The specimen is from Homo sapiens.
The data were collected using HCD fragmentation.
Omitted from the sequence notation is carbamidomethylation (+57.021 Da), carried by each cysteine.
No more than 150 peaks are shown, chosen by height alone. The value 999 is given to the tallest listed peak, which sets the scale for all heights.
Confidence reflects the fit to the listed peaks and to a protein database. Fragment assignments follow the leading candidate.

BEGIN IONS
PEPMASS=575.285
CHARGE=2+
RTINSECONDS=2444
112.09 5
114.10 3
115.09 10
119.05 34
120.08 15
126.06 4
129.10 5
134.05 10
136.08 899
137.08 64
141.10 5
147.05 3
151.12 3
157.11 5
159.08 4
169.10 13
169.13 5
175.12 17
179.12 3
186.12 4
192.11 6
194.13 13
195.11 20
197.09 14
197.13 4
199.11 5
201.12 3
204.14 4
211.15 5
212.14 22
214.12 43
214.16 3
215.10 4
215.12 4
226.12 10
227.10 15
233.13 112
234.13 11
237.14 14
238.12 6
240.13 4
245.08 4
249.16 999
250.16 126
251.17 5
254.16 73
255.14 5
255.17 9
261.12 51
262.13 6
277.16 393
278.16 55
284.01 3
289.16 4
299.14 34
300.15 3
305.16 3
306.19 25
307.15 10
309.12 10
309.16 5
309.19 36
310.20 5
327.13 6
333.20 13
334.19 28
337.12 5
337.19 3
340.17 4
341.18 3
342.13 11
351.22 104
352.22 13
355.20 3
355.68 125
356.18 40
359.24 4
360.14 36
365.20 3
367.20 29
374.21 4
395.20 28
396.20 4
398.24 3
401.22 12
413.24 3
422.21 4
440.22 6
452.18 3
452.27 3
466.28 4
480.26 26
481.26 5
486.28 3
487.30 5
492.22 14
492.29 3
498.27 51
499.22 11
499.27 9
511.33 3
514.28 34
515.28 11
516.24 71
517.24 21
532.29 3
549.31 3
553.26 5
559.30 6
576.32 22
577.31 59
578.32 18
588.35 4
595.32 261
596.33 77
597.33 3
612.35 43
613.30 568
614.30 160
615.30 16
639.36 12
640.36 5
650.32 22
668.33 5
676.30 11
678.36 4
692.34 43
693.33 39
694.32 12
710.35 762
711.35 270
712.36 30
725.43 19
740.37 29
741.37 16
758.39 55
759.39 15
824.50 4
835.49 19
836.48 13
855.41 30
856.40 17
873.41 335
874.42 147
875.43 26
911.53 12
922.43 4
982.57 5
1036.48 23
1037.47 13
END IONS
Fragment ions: 134.05 [y_1 +D], 360.14 [y_3 +PE], 516.24 [y_4 +R], 613.30 [y_5 +P], 307.15 [y_5++], 710.35 [y_6 +P], 355.68 [y_6++], 873.41 [y_7 +Y], 1036.48 [y_8 +Y], 277.16 [b_2 +LY], 440.22 [b_3 +Y], 245.08 [y_2-H2O], 342.13 [y_3-H2O], 499.22 [y_4-NH3], 692.34 [y_6-H2O], 855.41 [y_7-H2O], 422.21 [b_3-H2O], 249.16 [a_2], 195.11 [PP internal], 199.11 [PE-CO internal], 227.10 [PE internal], 233.13 [YP-CO internal], 254.16 [PR internal], 261.12 [YP internal], 299.14 [YY-CO internal], 327.13 [YY internal], 351.22 [PPR internal], 480.26 [PRPE internal], 514.28 [YPPR internal], 577.31 [PPRPE internal], 112.09 [immonium R-NH3], 136.08 [immonium Y], 137.08 [immonium Y isotope], 234.13 [YP-CO internal isotope], 250.16 [a_2 isotope], 251.17 [a_2 2nd isotope], 255.17 [PR internal isotope], 262.13 [YP internal isotope], 278.16 [b_2 isotope], 300.15 [YY-CO internal isotope], 352.22 [PPR internal isotope], 356.18 [y_6++ isotope], 481.26 [PRPE internal isotope], 515.28 [YPPR internal isotope], 517.24 [y_4 isotope], 578.32 [PPRPE internal isotope], 614.30 [y_5 isotope], 615.30 [y_5 2nd isotope], 711.35 [y_6 isotope], 712.36 [y_6 2nd isotope], 874.42 [y_7 isotope], 875.43 [y_7 2nd isotope]
Putative peptide: LYYPPRPED
Probability: 0.99
Modified residues: none; Molecular formula: C54H76N12O16; Bonds covered: 7 of 8; Species: Homo sapiens